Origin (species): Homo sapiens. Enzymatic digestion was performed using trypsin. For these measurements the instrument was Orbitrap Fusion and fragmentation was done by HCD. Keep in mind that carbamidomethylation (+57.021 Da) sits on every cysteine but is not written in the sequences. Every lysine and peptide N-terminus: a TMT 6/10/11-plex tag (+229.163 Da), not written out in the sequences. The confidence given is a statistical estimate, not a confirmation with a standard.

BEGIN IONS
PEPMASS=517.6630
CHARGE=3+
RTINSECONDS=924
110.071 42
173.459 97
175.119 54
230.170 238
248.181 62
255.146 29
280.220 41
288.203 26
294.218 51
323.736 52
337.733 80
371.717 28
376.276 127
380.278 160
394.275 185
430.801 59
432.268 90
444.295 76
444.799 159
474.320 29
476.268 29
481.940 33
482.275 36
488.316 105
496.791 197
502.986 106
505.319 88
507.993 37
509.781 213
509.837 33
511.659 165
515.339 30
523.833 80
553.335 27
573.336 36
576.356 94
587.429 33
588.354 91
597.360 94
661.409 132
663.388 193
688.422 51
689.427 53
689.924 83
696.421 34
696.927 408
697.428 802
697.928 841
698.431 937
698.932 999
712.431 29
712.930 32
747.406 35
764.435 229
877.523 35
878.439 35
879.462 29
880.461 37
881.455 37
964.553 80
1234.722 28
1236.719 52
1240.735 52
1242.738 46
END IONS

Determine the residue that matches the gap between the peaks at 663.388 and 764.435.
Here the gap is 101.047, a match for threonine (T) with its residue mass of 101.048.

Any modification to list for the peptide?
Modifications to report: none.

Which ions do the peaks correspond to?
230.170 -> cleaved tag, 294.218 -> b1(2+), 337.733 -> b2(2+), 376.276 -> y1, 394.275 -> b3(2+), 444.799 -> b4(2+), 488.316 -> b5(2+), 505.319 -> y2, 511.659 -> parent-H2O(3+), 523.833 -> b6(2+), 576.356 -> y3, 587.429 -> b1, 588.354 -> b7(2+), 663.388 -> y4, 747.406 -> y5-NH3, 764.435 -> y5, 877.523 -> y6, 964.553 -> y7

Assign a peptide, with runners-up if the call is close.
KSLTSAEK
Match confidence: almost certain, 99%